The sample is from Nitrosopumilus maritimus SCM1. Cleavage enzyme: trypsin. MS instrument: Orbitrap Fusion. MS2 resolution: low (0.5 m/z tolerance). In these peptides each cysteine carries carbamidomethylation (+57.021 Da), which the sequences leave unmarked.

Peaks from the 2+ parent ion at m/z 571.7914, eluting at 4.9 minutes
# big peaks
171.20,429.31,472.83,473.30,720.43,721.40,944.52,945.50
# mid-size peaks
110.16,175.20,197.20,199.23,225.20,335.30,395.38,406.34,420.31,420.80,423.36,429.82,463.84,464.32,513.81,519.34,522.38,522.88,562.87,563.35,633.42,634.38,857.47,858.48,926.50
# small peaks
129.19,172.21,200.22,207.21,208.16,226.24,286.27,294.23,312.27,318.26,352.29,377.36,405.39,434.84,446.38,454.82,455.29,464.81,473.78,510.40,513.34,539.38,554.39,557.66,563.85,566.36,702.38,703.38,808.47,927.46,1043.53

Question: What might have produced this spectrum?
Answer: VVSHSNLACR 99%

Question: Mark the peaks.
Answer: imm H at 110.16, a2 at 171.20, y1 at 175.20, b2 at 199.23, b3 at 286.27, y2-NH3 at 318.26, y2 at 335.30, a4 at 395.38, b4-H2O at 405.39, y3 at 406.34, y7-H2O^2 at 420.31, b4 at 423.36, y7^2 at 429.31, y8-H2O^2 at 463.84, y8^2 at 472.83, b5 at 510.40, y4 at 519.34, y9^2 at 522.38, precursor-H2O^2 at 562.87, y5 at 633.42, y5 13C at 634.38, y6-H2O at 702.38, y6 at 720.43, y6 13C at 721.40, b8 at 808.47, y7 at 857.47, y7 13C at 858.48, y8-H2O at 926.50, y8 at 944.52, y8 13C at 945.50, y9 at 1043.53